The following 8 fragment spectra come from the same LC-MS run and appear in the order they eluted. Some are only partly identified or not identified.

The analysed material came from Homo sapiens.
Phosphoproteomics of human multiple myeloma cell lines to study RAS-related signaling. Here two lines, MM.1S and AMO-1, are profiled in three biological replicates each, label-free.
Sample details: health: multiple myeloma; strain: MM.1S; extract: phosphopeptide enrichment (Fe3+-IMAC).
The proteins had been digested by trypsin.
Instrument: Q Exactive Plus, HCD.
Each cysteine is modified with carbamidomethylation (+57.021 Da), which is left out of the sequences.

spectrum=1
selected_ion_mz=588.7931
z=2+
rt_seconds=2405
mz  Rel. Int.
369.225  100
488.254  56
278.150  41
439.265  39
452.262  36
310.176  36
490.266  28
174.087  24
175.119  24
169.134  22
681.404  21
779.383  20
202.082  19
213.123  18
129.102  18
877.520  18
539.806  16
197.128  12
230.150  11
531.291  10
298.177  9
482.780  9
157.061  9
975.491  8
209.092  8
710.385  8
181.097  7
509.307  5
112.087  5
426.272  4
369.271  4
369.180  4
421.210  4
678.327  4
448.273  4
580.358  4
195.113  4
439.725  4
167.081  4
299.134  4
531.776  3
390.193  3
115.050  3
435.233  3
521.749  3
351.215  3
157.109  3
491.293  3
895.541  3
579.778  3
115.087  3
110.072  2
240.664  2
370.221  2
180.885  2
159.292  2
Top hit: NSPVTKT(ph)PPR
Match probability: 99%
Elemental formula: C47H82N15O18P | Precursor error: +1.4 ppm | Species: Homo sapiens
Fragment assignments: 112.09 (imm(R-NH3)), 157.11 (y1-H2O), 169.13 (PV-CO internal), 174.09 (a2), 175.12 (y1), 195.11 (PP internal), 197.13 (PV internal), 202.08 (b2), 230.15 (TK internal), 298.18 (PVT internal), 299.13 (b3), 351.22 (y3-H2O), 369.23 (y3), 390.19 (y6++), 426.27 (PVTK internal), 439.27 (y8-H3PO4++), 439.73 (y7++), 452.26 (y4-H3PO4), 482.78 (y9-H3PO4++), 488.25 (y8++), 531.78 (y9++), 539.81 (precursor-H3PO4++), 579.78 (precursor-H2O++), 580.36 (y5-H3PO4), 678.33 (y5), 681.40 (y6-H3PO4), 710.39 (b7-H3PO4), 779.38 (y6), 877.52 (y8-H3PO4), 975.49 (y8)

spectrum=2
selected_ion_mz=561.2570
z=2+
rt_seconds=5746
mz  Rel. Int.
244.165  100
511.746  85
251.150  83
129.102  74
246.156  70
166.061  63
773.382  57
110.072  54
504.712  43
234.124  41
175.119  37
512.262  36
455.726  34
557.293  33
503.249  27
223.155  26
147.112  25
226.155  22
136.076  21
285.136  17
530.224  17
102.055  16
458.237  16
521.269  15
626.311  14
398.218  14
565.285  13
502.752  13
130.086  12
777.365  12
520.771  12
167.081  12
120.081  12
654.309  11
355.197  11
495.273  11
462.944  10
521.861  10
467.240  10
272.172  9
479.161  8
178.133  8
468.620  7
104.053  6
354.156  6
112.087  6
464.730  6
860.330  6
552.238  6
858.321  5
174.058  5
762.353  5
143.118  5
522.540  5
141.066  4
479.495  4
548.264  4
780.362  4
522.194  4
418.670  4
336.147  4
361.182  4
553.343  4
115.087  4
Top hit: IHFS(ph)PSEPK
Match probability: 95%
Elemental formula: C48H73N12O17P | Precursor error: +3.6 ppm | Species: Homo sapiens
Fragment assignments: 102.06 (imm(E)), 110.07 (imm(H)), 120.08 (imm(F)), 129.10 (y1-H2O), 130.09 (y1-NH3), 147.11 (y1), 223.16 (a2), 226.16 (y2-H2O), 234.12 (b4-H3PO4++), 244.17 (y2), 251.15 (b2), 285.14 (HF internal), 355.20 (y3-H2O), 398.22 (b3), 455.73 (y8-H3PO4++), 467.24 (b4-H3PO4), 504.71 (y8++), 512.26 (precursor-H3PO4++), 557.29 (y5), 626.31 (y6-H3PO4), 773.38 (y7-H3PO4), 780.36 (b7-H3PO4), 860.33 (b7-H2O)

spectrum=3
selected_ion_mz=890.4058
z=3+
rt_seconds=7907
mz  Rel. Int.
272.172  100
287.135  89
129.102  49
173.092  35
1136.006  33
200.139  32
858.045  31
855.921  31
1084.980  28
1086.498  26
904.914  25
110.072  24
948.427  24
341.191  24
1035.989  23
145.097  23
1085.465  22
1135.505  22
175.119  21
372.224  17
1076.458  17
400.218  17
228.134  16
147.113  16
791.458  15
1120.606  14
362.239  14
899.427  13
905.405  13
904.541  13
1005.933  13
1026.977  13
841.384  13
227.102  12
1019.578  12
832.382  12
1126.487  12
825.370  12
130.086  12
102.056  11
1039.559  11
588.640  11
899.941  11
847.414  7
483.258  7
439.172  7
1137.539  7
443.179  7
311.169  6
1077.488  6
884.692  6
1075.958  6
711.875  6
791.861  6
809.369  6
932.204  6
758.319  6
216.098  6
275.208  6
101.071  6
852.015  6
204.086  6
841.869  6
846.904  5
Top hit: TANLTGTDSPETDASASLQQNKS(ph)PR
Match probability: 99%
Elemental formula: C104H174N33O47P | Precursor error: -0.8 ppm | Species: Homo sapiens
Fragment assignments: 101.07 (imm(Q)), 102.06 (imm(E)), 145.10 (a2), 173.09 (b2), 175.12 (y1), 200.14 (NL-CO internal), 227.10 (PE internal), 228.13 (NL internal), 272.17 (y2), 287.14 (b3), 341.19 (y3-H3PO4), 372.22 (a4), 400.22 (b4), 439.17 (y3), 443.18 (PETD internal), 483.26 (b5-H2O), 791.86 (y14++), 809.37 (y6), 855.92 (y16-H3PO4++), 899.43 (y17-H3PO4++), 904.91 (y16++), 948.43 (y17++), 1005.93 (y18++), 1035.99 (y20-H3PO4++), 1039.56 (y9-H3PO4), 1075.96 (y20-H2O++), 1076.46 (y20-NH3++), 1084.98 (y20++), 1086.50 (y21-H3PO4++), 1126.49 (y21-H2O++), 1135.51 (y21++), 1136.01 (y21++ iso1), 1137.54 (y9)

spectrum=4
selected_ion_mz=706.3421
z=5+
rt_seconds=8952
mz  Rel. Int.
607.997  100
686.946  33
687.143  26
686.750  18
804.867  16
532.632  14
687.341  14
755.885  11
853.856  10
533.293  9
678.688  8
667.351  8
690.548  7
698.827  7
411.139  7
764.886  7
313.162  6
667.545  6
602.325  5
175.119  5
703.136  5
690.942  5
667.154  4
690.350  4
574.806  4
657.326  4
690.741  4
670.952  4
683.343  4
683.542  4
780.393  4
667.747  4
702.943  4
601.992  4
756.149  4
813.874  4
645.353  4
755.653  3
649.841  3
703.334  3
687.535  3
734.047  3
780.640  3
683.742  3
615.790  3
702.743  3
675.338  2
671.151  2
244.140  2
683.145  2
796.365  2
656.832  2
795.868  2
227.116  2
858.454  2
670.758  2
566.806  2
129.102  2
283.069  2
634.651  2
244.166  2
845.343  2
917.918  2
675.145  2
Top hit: SRS(ph)PITTNHRPS(ph)PDPEQRPLRSPLDNMIR
Match probability: 65%
Alternatives: SRS(ph)PITTNHRPSPDPEQRPLRS(ph)PLDNMIR 15%
The site of the modification is ambiguous.
Species: Homo sapiens
Fragment assignments (first sequence): 175.12 (y1), 227.12 (b2-NH3), 244.14 (b2), 313.16 (b3-H3PO4), 411.14 (b3), 532.63 (y13+++), 566.81 (b10-H3PO4++), 608.00 (y15+++), 615.79 (b10++), 678.69 (y17+++), 686.75 (precursor-H3PO4^5), 686.95 (precursor-H3PO4^5 iso1), 687.14 (precursor-H3PO4^5 iso2), 687.34 (precursor-H3PO4^5 iso3), 698.83 (b12-H3PO4++), 702.74 (precursor-H2O^5), 702.94 (precursor-H2O^5 iso1), 804.87 (b14-H3PO4++), 845.34 (b14-NH3++), 853.86 (b14++), 858.45 (y7), 917.92 (b16-H3PO4++)

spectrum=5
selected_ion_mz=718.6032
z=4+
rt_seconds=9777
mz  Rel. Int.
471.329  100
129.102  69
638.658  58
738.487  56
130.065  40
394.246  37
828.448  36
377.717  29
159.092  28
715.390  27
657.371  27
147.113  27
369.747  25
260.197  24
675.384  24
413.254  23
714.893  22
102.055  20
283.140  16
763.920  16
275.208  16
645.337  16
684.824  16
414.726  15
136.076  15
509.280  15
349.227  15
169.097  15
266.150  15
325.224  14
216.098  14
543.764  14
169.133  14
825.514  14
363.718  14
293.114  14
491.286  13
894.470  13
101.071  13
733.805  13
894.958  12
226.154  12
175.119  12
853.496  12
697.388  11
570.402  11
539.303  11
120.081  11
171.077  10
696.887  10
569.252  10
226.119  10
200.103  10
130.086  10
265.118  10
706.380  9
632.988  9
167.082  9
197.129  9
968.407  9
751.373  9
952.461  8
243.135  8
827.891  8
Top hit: KPPAPPS(ph)PVQSQSPS(ph)TNWSPAVPVKK
Match probability: 35%
Alternatives: KPPAPPSPVQSQS(ph)PS(ph)TNWSPAVPVKK 25%; KPPAPPSPVQSQS(ph)PST(ph)NWSPAVPVKK 10%; KPPAPPS(ph)PVQSQSPST(ph)NWSPAVPVKK 10%
The site of the modification is ambiguous.
Fragment assignments (first sequence): 101.07 (imm(Q)), 129.10 (y1-H2O), 130.09 (y1-NH3), 147.11 (y1), 159.09 (imm(W)), 226.15 (b2), 266.15 (PPA internal), 275.21 (y2), 325.22 (PVK internal), 369.75 (y7++), 377.72 (b8-H3PO4++), 394.25 (b4), 471.33 (y4), 570.40 (y5), 657.37 (b7-H3PO4), 696.89 (y13-H3PO4++), 697.39 (y13-H3PO4++ iso1), 738.49 (y7), 825.51 (y8), 853.50 (b9-H3PO4)

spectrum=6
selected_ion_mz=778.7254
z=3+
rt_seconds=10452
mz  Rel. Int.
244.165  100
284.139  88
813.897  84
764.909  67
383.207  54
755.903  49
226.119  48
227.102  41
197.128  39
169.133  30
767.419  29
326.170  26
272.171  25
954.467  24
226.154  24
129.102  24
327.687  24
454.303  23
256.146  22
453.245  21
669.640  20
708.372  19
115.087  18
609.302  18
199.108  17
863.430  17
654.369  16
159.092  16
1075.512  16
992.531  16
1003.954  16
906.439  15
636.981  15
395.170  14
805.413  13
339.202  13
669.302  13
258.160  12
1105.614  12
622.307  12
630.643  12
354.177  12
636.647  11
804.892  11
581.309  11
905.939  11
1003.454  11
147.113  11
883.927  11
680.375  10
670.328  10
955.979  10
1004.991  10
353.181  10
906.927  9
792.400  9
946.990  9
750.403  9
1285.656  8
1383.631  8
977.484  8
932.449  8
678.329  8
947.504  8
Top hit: VPEPWVPPSSAPREPSS(ph)PLPK
Match probability: 65%
Alternatives: VPEPWVPPSSAPREPS(ph)SPLPK 20%; VPEPWVPPSS(ph)APREPSSPLPK 5%
The site of the modification is ambiguous.
Species: Homo sapiens
Fragment assignments (first sequence): 129.10 (y1-H2O), 147.11 (y1), 159.09 (imm(W)), 169.13 (a2), 197.13 (b2), 226.15 (y2-H2O), 244.17 (y2), 326.17 (b3), 383.21 (PWV internal), 454.30 (y4), 581.31 (a5), 609.30 (b5), 680.38 (a6), 708.37 (b6), 764.91 (y15-H3PO4++), 804.89 (y15-H2O++), 813.90 (y15++), 863.43 (y16++), 1004.99 (y18++)

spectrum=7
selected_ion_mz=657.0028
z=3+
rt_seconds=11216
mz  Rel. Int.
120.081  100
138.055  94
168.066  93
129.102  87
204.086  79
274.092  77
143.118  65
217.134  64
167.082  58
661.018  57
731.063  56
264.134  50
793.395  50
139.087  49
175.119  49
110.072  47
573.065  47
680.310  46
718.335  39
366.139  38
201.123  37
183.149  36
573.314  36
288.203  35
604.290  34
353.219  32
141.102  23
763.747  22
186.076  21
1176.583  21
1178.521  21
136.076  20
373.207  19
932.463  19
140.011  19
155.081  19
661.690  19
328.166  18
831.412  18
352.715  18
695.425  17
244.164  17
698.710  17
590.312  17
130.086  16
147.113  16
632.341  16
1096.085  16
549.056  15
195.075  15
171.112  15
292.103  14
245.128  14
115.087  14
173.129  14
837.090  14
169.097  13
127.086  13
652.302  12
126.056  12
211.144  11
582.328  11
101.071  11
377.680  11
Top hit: S(ph)RSLGVLPFTLNSGSPEK
Match probability: 55%
Alternatives: SRS(ph)LGVLPFTLNSGSPEK 35%
The site of the modification is ambiguous.
Species: Homo sapiens
Fragment assignments (first sequence): 120.08 (imm(F)), 129.10 (y1-H2O), 130.09 (y1-NH3), 140.01 (a1), 147.11 (y1), 373.21 (y3), 582.33 (b6-H3PO4), 604.29 (y6), 680.31 (b6), 695.43 (b7-H3PO4), 718.34 (y7), 793.40 (b7), 831.41 (y8), 932.46 (y9), 1176.58 (y11)

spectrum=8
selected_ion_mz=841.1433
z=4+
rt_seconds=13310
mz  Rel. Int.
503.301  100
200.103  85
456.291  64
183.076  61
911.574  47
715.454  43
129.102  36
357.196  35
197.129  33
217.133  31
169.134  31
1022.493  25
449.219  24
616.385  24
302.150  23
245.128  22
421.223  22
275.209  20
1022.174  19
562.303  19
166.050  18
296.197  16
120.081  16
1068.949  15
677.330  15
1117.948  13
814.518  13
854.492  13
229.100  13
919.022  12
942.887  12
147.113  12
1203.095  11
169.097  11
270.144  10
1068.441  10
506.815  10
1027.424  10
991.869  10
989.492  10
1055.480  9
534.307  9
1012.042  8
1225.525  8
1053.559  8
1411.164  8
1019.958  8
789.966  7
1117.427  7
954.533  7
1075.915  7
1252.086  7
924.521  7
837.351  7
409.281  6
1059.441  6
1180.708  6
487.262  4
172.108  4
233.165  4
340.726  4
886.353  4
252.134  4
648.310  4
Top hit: AQPFGFIDS(ph)DT(ph)DAEEERIPATPVVIPMKK
Match probability: 99%
Elemental formula: C143H227N35O52P2S | Precursor error: +1.5 ppm | Species: Homo sapiens
Fragment assignments: 120.08 (imm(F)), 129.10 (y1-H2O), 147.11 (y1), 169.10 (PA internal), 169.13 (PV-CO internal), 172.11 (a2), 183.08 (b2-NH3), 197.13 (PV internal), 200.10 (b2), 217.13 (PF-CO internal), 229.10 (PM internal), 245.13 (PF internal), 252.13 (PAT-H2O internal), 270.14 (PAT internal), 275.21 (y2), 296.20 (PVV internal), 302.15 (PFG internal), 357.20 (PMK internal), 409.28 (PVVI internal), 449.22 (PFGF internal), 456.29 (y8++), 503.30 (y4), 506.82 (y9++), 562.30 (PFGFI internal), 616.39 (y5), 648.31 (b6), 677.33 (PFGFID internal), 715.45 (y6), 789.97 (y14++), 814.52 (y7), 854.49 (y15++), 911.57 (y8), 919.02 (y16++), 954.53 (y17++), 1012.04 (y18++), 1053.56 (y19-H3PO4++), 1180.71 (y11), 1225.53 (b22-H3PO4++), 1252.09 (y22-H3PO4++)